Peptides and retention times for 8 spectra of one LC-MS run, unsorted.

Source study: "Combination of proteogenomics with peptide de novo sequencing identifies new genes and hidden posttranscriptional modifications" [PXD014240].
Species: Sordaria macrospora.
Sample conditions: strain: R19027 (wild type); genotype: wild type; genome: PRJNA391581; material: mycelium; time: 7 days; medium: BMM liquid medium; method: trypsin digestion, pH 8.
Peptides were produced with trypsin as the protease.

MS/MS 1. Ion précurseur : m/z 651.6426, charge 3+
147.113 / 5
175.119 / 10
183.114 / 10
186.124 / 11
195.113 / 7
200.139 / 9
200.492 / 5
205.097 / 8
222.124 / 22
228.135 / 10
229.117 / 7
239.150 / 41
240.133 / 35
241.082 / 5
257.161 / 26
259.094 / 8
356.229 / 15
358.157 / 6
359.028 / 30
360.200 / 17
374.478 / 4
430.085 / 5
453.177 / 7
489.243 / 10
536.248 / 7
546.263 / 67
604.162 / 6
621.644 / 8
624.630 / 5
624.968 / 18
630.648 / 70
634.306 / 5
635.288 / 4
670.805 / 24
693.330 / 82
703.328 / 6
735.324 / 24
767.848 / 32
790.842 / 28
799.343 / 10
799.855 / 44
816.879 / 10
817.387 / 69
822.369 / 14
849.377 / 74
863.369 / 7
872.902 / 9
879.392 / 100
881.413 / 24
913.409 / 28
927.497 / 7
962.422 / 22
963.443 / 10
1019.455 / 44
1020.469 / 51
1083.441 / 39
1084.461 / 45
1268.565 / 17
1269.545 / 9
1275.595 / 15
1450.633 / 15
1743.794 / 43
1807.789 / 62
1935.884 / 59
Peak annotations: y1 at 175.12; y3 at 360.20; y4 at 489.24; y5 at 546.26; y6 at 693.33; y7 at 822.37; y8 at 879.39; y10 at 1083.44; y12 at 1268.57; y15 2+ at 799.34; b2 at 257.16; b3 at 356.23; b9 at 927.50; y10-CH4SO at 1019.46; y14-H2O at 1450.63; y15-NH3 2+ at 790.84; y17-NH3 at 1807.79; b2-H2O at 239.15; b2-NH3 at 240.13
Best match: KQVEEAGKGM[+15.9949]GEFGENAR, 99%
Retention time: 6.2 min

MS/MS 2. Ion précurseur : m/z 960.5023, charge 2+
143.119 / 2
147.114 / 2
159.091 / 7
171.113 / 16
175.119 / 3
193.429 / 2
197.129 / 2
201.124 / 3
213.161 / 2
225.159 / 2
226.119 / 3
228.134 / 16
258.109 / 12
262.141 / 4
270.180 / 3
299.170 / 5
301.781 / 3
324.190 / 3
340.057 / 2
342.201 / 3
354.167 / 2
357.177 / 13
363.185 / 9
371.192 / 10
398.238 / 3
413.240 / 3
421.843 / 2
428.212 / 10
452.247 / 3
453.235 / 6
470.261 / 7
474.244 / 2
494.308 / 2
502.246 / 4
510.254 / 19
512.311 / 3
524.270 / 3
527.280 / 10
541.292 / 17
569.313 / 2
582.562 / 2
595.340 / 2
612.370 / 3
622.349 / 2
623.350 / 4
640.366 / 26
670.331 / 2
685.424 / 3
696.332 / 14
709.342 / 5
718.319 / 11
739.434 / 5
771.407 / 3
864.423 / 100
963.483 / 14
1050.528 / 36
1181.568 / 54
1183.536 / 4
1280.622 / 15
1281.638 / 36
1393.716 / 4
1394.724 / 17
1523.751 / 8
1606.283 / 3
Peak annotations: y1 at 147.11; y2 at 262.14; y3 at 363.19; y4 at 510.25; y5 at 696.33; y7 at 864.42; y8 at 963.48; y9 at 1050.53; y10 at 1181.57; y11 at 1280.62; y12 at 1393.72; b2 at 171.11; b3 at 270.18; b4 at 398.24; b5 at 527.28; b6 at 640.37; b7 at 739.43; b6-H2O at 622.35; a2 at 143.12; a6 at 612.37; VP internal at 197.13; LV internal at 213.16; VQ internal at 228.13; QE internal at 258.11; AVQ internal at 299.17; ELV-H2O internal at 324.19; ELV internal at 342.20; VQE internal at 357.18; QEL internal at 371.19; AVQE internal at 428.21; VQEL internal at 470.26; PAWF internal at 502.25; PAWFTD internal at 718.32; W immonium at 159.09
Best match: VAVQELVMSVPAWFTDK, 99%
Retention time: 100.8 min

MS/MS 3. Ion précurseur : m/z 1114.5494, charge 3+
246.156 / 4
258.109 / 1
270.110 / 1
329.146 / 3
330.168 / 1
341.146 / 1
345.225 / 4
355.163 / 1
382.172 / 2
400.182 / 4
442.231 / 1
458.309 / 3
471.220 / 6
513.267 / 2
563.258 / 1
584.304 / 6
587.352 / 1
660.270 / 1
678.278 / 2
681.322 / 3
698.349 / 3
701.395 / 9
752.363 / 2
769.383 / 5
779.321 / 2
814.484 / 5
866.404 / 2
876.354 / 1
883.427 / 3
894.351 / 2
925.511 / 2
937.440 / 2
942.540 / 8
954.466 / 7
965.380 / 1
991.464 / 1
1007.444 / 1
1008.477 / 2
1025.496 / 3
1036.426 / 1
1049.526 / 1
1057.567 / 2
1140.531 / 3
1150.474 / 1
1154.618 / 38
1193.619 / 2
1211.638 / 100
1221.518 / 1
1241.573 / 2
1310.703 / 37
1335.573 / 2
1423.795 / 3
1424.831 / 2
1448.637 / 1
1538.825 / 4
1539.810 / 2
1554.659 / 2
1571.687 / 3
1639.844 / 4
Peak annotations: y2 at 246.16; y3 at 345.23; y4 at 458.31; y5 at 587.35; y6 at 701.40; y7 at 814.48; y8 at 942.54; y9 at 1057.57; y10 at 1154.62; y11 at 1211.64; y12 at 1310.70; y13 at 1423.80; y14 at 1538.83; b4 at 329.15; b5 at 400.18; b6 at 471.22; b7 at 584.30; b8 at 698.35; b9 at 769.38; b10 at 883.43; b11 at 954.47; b12 at 1025.50; b13 at 1140.53; b14 at 1241.57; y8-NH3 at 925.51; y11-H2O at 1193.62; b5-H2O at 382.17; b8-NH3 at 681.32; b9-NH3 at 752.36; b10-NH3 at 866.40; b11-NH3 at 937.44; b12-NH3 at 1008.48; b18-H2O at 1571.69; AAD internal at 258.11; GPD internal at 270.11; ITD internal at 330.17; PDQ internal at 341.15
Best match: AAADAALNANAADTGGSM[+15.9949]ITDIVGPDQINEIVAR, 99%
Retention time: 82.9 min

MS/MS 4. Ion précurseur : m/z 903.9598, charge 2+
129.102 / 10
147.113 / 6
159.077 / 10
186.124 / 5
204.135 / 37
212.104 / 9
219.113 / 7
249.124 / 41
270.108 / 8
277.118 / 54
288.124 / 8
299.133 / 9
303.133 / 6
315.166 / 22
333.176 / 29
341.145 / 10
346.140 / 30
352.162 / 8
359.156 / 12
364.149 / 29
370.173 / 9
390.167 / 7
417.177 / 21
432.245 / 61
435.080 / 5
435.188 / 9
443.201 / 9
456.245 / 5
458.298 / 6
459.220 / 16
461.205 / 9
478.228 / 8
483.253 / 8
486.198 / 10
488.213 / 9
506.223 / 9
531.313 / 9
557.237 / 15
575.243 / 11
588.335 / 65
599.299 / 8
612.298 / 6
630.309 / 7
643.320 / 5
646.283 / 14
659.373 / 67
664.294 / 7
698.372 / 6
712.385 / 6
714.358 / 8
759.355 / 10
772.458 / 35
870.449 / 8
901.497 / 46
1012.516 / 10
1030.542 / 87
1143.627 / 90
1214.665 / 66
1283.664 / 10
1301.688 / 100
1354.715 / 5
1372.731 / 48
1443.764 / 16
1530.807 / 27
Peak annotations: y1 at 147.11; y2 at 204.14; y3 at 333.18; y4 at 432.25; y5 at 531.31; y6 at 588.34; y7 at 659.37; y8 at 772.46; y9 at 901.50; y10 at 1030.54; y11 at 1143.63; y12 at 1214.67; y13 at 1301.69; y14 at 1372.73; y15 at 1443.76; y16 at 1530.81; b2 at 277.12; b3 at 364.15; b4 at 435.19; b5 at 506.22; b7 at 664.29; y1-H2O at 129.10; y2-H2O at 186.12; y3-H2O at 315.17; y14-H2O at 1354.72; b3-H2O at 346.14; b4-H2O at 417.18; b5-H2O at 488.21; b6-H2O at 575.24; b7-H2O at 646.28; a2 at 249.12; a5 at 478.23; SA internal at 159.08; ESAA internal at 359.16
Best match: FESAASALEEIAGVVEGK, 99%
Retention time: 93.6 min

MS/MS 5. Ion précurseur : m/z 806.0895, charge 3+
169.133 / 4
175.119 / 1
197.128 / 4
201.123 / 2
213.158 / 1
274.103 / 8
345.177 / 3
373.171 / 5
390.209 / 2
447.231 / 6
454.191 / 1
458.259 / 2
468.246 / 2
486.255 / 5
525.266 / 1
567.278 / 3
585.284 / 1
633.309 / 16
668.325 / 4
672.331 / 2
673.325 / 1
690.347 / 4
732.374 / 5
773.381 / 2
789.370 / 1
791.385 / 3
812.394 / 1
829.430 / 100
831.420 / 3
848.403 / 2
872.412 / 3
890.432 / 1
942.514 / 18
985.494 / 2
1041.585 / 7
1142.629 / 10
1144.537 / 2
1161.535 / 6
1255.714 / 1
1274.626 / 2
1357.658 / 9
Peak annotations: y1 at 175.12; y4 at 390.21; y5 at 447.23; y6 at 633.31; y7 at 732.37; y8 at 829.43; y9 at 942.51; y10 at 1041.59; y11 at 1142.63; y12 at 1255.71; b3 at 274.10; b4 at 373.17; b5 at 486.26; b7 at 690.35; b8 at 791.39; b12 at 1161.54; b13 at 1274.63; b5-H2O at 468.25; b6-H2O at 525.27; b7-H2O at 672.33; b8-H2O at 773.38; b14-H2O at 1357.66; a4 at 345.18; a5 at 458.26; PV-CO internal at 169.13; PV internal at 197.13; TV internal at 201.12; VL internal at 213.16
Best match: TGDVLGFTGPSEITVLPVWGGTGR, 99%
Retention time: 100.6 min

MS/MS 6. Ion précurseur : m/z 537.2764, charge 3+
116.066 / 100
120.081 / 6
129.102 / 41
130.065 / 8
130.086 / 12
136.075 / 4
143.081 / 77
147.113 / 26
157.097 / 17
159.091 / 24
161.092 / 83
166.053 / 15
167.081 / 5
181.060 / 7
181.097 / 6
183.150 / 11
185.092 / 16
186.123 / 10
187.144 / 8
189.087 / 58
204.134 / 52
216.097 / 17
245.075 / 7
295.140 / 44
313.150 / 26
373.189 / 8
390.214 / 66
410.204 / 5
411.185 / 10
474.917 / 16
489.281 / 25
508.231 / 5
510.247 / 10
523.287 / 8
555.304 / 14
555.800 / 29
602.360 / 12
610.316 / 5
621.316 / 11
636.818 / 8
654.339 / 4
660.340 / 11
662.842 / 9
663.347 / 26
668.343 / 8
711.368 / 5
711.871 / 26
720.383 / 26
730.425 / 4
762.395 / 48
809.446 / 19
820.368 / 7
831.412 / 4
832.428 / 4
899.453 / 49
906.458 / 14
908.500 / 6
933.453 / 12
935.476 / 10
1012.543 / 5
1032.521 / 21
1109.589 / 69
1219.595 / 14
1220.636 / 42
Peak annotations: y1 at 147.11; y2 at 204.13; y3 at 390.21; y4 at 489.28; y5 at 602.36; y6 at 762.40; y7 at 899.45; y8 at 1012.54; y9 at 1109.59; y9 2+ at 555.30; y11 2+ at 662.84; b2 at 189.09; b7 at 711.37; y1-H2O at 129.10; y1-NH3 at 130.09; y2-H2O at 186.12; y3-NH3 at 373.19; y10-NH3 at 1220.64; y11-NH3 2+ at 654.34; a2 at 161.09; PS-CO internal at 157.10; PS-H2O internal at 167.08; PS internal at 185.09; SQ internal at 216.10; PSQ-H2O internal at 295.14; PSQ internal at 313.15; PSQP internal at 410.20; PIHC[+57.0215] internal at 508.23; HC[+57.0215]IV internal at 510.25; PSQPI internal at 523.29; PIHC[+57.0215]I internal at 621.32; PIHC[+57.0215]IV internal at 720.38; W immonium at 159.09
Best match: STPSQPIHC[+57.0215]IVWGK, 99%
Retention time: 39.0 min

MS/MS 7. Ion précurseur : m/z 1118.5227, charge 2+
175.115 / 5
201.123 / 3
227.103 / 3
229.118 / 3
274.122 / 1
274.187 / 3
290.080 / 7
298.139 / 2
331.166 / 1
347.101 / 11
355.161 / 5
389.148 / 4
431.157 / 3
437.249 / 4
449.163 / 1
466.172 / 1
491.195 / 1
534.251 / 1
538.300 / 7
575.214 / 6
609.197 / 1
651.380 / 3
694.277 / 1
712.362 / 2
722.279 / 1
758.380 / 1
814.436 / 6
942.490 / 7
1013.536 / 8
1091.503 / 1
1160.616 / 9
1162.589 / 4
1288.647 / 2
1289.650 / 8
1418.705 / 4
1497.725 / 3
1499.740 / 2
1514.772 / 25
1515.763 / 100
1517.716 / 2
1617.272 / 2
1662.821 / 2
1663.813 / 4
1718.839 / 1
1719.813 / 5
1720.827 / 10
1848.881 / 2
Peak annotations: y2 at 274.19; y3 at 437.25; y4 at 538.30; y5 at 651.38; y6 at 814.44; y7 at 942.49; y8 at 1013.54; y9 at 1160.62; y10 at 1288.65; y12 at 1514.77; y14 at 1718.84; b2 at 229.12; b3 at 389.15; b5 at 575.21; b6 at 722.28; y12-NH3 at 1497.73; a2 at 201.12; C[+57.0215]EG internal at 347.10; PEQ internal at 355.16
Best match: DLC[+57.0215]EGFPEQFAQYLTYVR, 99%
Retention time: 104.9 min

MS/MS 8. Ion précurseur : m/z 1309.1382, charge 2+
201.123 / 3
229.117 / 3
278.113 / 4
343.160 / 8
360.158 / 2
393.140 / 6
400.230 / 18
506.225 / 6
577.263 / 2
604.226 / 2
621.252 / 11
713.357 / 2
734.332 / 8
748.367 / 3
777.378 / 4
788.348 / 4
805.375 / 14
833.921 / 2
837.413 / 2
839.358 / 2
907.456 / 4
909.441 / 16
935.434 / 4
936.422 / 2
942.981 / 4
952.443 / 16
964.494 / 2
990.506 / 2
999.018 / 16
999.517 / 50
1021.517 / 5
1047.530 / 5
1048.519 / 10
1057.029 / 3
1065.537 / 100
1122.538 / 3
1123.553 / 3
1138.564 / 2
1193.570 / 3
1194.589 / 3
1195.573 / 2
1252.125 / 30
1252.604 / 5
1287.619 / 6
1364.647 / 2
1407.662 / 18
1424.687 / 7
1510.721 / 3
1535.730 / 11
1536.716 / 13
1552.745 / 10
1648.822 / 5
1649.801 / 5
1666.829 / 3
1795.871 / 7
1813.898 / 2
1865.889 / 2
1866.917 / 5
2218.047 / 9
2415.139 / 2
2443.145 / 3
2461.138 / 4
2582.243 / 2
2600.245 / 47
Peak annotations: y4 at 400.23; y8 at 907.46; y9 at 964.49; y13 at 1424.69; y14 2+ at 748.37; y19 2+ at 999.02; b2 at 229.12; b3 at 343.16; b4 at 506.23; b5 at 621.25; b6 at 734.33; b7 at 805.38; b8 at 952.44; b9 at 1065.54; b10 at 1122.54; b11 at 1193.57; b14 at 1552.75; b20 at 2218.05; b23 at 2443.15; y13-NH3 at 1407.66; y16-NH3 at 1648.82; y17-NH3 at 1795.87; y18-NH3 at 1866.92; y19-NH3 2+ at 990.51; b5-NH3 at 604.23; b7-NH3 at 788.35; b9-H2O at 1047.53; b14-NH3 at 1535.73; a2 at 201.12; a7 at 777.38; NY internal at 278.11; PFD internal at 360.16; NYD internal at 393.14
Best match: DINYDIAFIGAPFDTGTSYRPGAR, 99%
Retention time: 85.0 min